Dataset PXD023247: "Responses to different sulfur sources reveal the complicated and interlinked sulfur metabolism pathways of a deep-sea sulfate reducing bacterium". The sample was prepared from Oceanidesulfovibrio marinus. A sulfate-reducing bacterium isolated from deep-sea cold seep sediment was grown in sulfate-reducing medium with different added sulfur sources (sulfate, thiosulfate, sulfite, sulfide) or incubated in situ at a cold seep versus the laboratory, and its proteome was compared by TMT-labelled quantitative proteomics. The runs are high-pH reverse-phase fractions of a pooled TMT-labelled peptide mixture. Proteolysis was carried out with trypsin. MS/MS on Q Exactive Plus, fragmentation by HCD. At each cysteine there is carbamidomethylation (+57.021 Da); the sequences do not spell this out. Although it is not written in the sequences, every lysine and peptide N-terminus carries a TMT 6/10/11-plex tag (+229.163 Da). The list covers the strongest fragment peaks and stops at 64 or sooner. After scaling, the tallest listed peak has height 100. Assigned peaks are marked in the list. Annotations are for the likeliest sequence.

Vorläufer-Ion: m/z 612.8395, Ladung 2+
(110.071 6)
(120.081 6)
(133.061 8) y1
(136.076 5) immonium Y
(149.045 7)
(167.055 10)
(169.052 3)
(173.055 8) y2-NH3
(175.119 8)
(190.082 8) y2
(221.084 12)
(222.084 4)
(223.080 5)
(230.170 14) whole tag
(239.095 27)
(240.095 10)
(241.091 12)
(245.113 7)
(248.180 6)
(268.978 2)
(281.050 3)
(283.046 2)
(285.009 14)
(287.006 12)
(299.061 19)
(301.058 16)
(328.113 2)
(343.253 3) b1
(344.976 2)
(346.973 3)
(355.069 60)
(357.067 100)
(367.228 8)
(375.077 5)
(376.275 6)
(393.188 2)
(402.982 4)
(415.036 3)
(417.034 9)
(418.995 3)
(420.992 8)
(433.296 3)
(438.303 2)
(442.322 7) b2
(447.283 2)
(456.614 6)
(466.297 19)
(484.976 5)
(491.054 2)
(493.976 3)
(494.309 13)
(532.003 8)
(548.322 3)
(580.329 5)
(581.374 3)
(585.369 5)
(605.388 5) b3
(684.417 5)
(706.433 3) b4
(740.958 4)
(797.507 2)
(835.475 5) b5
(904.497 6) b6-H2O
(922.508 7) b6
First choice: LVYTESIGN
Assignment confidence: very likely, 90%
Next best: n/a
Elemental formula: C52[13C]4H90N11[15N]O18
Theoretical neutral mass: 1223.6601 Da
Bonds covered: 8 of 8
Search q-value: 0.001
Measured neutral mass: 1223.664 Da
Cleavage: one end was not made by the enzyme
Order not shown by the fragments: none